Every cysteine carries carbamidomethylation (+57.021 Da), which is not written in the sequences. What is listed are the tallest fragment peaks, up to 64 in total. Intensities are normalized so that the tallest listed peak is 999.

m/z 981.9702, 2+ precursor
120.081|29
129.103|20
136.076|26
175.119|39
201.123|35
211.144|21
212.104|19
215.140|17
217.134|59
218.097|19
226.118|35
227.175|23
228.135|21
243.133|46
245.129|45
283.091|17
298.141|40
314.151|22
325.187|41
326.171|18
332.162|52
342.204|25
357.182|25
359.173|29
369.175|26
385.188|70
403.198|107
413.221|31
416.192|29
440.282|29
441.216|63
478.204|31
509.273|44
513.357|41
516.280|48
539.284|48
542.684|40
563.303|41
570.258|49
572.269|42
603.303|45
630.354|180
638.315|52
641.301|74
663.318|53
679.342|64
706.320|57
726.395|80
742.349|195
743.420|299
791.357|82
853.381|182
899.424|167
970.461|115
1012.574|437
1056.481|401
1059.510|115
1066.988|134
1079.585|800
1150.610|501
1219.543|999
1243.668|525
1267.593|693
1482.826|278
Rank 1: DLPFSAIYWQTAEYMK (highly likely, 90%)
PTMs: none
Monoisotopic mass: 1961.9233 Da
Precursor error: +1.3 ppm
Matched intensity: 30%
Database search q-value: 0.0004
Source protein: Carrier superfamily protein (BN1205_003460, B6KH56)
Position in protein: 158-173
Organism: Toxoplasma gondii
Fragment matches: 120.081 = Imm-F, 129.103 = y1-18, 136.076 = Imm-Y, 201.123 = a2, 314.151 = int PFS-18, 326.171 = b3, 332.162 = int PFS, 403.198 = int PFSA, 416.192 = int WQT, 441.216 = y3, 516.280 = int PFSAI, 570.258 = y4, 641.301 = y5, 679.342 = int PFSAIY, 742.349 = y6, 853.381 = y7-17, 1056.481 = y8, 1219.543 = y9

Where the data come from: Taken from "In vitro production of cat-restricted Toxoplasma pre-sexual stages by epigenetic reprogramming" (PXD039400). The study covers Homo sapiens and Toxoplasma gondii RH. Conditions of this sample: strain: RH AP2XII-1 mAID / AP2XI-2 mAID; material: infected human foreskin fibroblast cells; genotype: AP2XII-1 and AP2XI-2 conditional double knockdown (auxin-inducible degron); treatment: indole-3-acetic acid (AP2 depletion); time: 48 h; medium: DMEM with 10% fetal bovine serum. Digestion of the proteins employed trypsin. Source instrument: Q Exactive HF.